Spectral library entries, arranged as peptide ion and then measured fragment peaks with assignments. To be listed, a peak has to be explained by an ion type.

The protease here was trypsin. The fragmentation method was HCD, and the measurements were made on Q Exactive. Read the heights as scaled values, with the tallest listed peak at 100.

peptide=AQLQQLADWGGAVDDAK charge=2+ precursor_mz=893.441
129.102	12	y1-H2O
147.113	12	y1
183.077	21	b2-NH3
200.103	100	b2
218.150	18	y2
242.150	31	QL internal
257.124	13	QQ internal
313.187	40	b3
333.176	12	y3
370.209	29	QLQ internal
424.220	16	b4-NH3
441.245	23	b4
448.203	30	y4
547.273	20	y5
552.277	13	b5-NH3
569.305	16	b5
665.364	12	b6-NH3
675.331	21	y7
682.388	17	b6
728.348	13	y14-H2O^2+
732.352	64	y8
918.431	56	y9
1033.459	60	y10
1104.495	100	y11
1217.580	60	y12
1327.623	12	y13-H2O
1328.617	31	y13-NH3
1345.640	29	y13
1456.676	16	y14-NH3
1473.693	14	y14
1586.774	15	y15
Confidence: confident, 99%